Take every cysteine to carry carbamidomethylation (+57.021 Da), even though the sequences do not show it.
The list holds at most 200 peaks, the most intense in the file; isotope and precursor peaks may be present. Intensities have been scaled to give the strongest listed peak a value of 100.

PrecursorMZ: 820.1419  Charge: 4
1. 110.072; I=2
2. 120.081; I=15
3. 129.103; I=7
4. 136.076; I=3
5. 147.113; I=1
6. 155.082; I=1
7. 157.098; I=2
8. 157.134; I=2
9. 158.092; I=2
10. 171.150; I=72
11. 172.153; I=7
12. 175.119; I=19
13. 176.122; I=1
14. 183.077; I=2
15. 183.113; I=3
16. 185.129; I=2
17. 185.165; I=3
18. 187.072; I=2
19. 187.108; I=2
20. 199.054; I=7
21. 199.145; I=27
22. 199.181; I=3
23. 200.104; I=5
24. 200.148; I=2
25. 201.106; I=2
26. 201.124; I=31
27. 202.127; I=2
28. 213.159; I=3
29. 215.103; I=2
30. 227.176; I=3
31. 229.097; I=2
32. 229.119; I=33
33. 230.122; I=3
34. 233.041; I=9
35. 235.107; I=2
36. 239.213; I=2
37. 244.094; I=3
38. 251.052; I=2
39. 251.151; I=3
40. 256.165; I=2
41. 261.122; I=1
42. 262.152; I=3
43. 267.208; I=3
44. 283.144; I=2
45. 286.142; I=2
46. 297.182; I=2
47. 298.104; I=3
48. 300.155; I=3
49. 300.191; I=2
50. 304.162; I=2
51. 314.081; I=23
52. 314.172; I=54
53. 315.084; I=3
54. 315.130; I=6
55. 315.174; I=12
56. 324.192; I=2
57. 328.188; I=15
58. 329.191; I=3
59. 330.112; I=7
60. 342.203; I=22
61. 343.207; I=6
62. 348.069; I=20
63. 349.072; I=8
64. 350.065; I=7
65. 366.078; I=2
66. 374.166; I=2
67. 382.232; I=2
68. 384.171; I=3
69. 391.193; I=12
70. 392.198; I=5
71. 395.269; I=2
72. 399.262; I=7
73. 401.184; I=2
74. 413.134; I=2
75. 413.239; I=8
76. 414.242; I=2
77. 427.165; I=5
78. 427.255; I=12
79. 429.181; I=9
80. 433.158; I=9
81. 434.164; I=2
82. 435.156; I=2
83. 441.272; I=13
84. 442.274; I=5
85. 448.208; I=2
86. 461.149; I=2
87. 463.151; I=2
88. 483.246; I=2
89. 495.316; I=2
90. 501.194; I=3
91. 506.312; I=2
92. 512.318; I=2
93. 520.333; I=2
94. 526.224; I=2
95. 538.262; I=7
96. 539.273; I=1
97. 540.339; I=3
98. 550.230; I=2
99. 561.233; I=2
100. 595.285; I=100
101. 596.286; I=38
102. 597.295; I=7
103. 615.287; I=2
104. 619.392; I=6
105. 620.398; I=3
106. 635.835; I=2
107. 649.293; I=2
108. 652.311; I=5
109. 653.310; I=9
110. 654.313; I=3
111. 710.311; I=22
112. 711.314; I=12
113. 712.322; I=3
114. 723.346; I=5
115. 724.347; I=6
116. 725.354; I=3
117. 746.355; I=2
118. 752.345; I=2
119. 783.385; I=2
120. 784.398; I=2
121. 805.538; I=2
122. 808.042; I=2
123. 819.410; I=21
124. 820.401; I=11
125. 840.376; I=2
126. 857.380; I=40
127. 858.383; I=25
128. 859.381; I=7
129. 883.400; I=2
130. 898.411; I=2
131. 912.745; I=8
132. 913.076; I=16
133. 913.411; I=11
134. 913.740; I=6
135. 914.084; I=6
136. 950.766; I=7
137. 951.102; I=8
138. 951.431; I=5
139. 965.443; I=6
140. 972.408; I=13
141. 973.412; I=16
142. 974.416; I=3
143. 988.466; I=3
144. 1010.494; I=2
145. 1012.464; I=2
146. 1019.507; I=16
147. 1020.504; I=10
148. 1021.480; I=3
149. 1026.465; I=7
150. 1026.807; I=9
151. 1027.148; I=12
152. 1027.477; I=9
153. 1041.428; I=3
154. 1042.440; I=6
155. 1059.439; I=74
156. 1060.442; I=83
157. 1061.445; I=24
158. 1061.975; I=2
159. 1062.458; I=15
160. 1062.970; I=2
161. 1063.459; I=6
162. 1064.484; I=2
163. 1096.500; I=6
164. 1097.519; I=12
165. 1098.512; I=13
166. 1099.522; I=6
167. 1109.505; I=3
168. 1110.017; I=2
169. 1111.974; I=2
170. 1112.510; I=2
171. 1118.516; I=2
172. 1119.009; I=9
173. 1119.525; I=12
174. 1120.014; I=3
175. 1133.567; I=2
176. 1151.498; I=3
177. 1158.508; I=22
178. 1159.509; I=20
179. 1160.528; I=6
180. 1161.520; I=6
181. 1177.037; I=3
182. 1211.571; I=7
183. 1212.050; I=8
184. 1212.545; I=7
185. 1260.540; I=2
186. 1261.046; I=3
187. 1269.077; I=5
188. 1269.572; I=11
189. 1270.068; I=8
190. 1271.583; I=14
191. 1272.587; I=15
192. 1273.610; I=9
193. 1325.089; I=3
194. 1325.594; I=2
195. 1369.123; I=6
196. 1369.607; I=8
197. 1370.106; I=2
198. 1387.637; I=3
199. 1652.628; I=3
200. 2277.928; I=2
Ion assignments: 175.119 [y1] | 304.162 [y2] | 391.193 [y3] | 538.262 [y4] | 595.285 [y5] | 710.311 [y6] | 857.380 [y7] | 972.408 [y8] | 1059.439 [y9] | 1158.508 [y10] | 1271.583 [y11] | 158.092 [y1-NH3] | 374.166 [y3-NH3] | 261.122 [y4-NH3++] | 1041.428 [y9-H2O] | 300.191 [internal LVS] | 328.188 [internal DLV] | 120.081 [imm. F] | 136.076 [imm. Y] | 176.122 [y1 iso1] | 329.191 [internal DLV iso1] | 392.198 [y3 iso1] | 596.286 [y5 iso1] | 597.295 [y5 iso2] | 711.314 [y6 iso1] | 712.322 [y6 iso2] | 858.383 [y7 iso1] | 859.381 [y7 iso2] | 973.412 [y8 iso1] | 974.416 [y8 iso2] | 1060.442 [y9 iso1] | 1061.445 [y9 iso2] | 1062.458 [y9 iso3] | 1159.509 [y10 iso1] | 1272.587 [y11 iso1]
Proposed peptides:
* GIGPVYSSKAARSGLRMCDLVSDFDGFSER - probable, 90%
Calculated mass: 3276.5656 Da; Precursor error: -8.3 ppm; Explained intensity: 40%; Observed mass: 3276.538 Da; Stretches of unproven order: G1-D19

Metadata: Material from Homo sapiens was analysed. Protease for the digest: trypsin. Fragmentation was done with HCD.